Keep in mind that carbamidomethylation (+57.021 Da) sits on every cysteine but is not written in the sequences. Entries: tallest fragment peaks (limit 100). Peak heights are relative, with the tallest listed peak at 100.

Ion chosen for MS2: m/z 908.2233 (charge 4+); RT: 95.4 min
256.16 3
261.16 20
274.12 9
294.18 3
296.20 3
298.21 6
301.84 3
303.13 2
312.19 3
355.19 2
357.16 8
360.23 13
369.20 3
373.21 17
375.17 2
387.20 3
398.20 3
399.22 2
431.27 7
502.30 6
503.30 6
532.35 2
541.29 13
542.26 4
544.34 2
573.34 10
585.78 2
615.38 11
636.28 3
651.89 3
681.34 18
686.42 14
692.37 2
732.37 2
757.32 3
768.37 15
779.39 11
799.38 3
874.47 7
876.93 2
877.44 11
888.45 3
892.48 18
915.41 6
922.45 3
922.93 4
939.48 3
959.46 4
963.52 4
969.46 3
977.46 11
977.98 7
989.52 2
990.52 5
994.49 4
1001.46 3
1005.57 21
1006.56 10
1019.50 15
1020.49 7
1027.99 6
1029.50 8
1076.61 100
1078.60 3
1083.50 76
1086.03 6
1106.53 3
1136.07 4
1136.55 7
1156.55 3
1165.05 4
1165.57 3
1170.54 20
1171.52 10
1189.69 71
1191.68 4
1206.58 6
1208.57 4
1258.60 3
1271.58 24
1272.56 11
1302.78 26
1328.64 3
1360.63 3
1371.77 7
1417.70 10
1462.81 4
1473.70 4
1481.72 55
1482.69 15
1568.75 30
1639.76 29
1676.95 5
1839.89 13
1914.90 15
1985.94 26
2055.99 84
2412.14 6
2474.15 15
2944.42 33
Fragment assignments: 369.20 = y(3), 681.34 = y(6), 768.37 = y(7), 915.41 = y(8), 1083.50 = y(10), 542.26 = y(10)(2+), 1170.54 = y(11), 585.78 = y(11)(2+), 1271.58 = y(12), 1481.72 = y(14), 1568.75 = y(15), 1639.76 = y(16), 876.93 = y(17)(2+), 1839.89 = y(18), 977.46 = y(19)(2+), 1027.99 = y(20)(2+), 298.21 = b(3), 692.37 = b(6), 779.39 = b(7), 892.48 = b(8), 1005.57 = b(9), 503.30 = b(9)(2+), 1076.61 = b(10), 1189.69 = b(11), 1302.78 = b(12), 651.89 = b(12)(2+), 1462.81 = b(13), 1676.95 = b(15), 922.45 = y(9)-64, 1106.53 = y(11)-64, 1019.50 = y(20)-17(2+), 874.47 = b(8)-18, 274.12 = internal-LC, 294.18 = internal-PIT-18, 303.13 = internal-TNS, 312.19 = internal-PIT, 357.16 = internal-CIT-18, 375.17 = internal-CIT, 387.20 = internal-LLC, 399.22 = internal-SPIT
Best candidate: ALLEQHSLLALLCITNSIASPITSPAM(ox)SPSQGHR
Confidence: 99%
Modifications: oxidation on M27
Molecular formula: C156H261N45O50S2
Matched intensity: 56%
Bonds covered: 23 of 33
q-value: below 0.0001
Taxon: Sordaria macrospora
Apparently also in the isolation window: IFVLAAAPQMLGM(ox)TLAAANRPITNFSDEEPAPEK, charge 4, m/z 908.21; its peaks: 261.16 = b(2), 360.23 = b(3), 373.21 = y(3), 541.29 = y(5), 615.38 = b(6), 686.42 = b(7), 799.38 = y(7), 1985.94 = y(18), 2944.42 = y(27)

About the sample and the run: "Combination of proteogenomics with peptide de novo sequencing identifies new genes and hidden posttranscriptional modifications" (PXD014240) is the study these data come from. Organism of origin: Sordaria macrospora. The sample: strain: R19027 (wild type); genotype: wild type; genome: PRJNA391581; material: mycelium; time: 7 days; medium: BMM liquid medium; method: trypsin digestion, pH 8. Proteolysis was carried out with trypsin.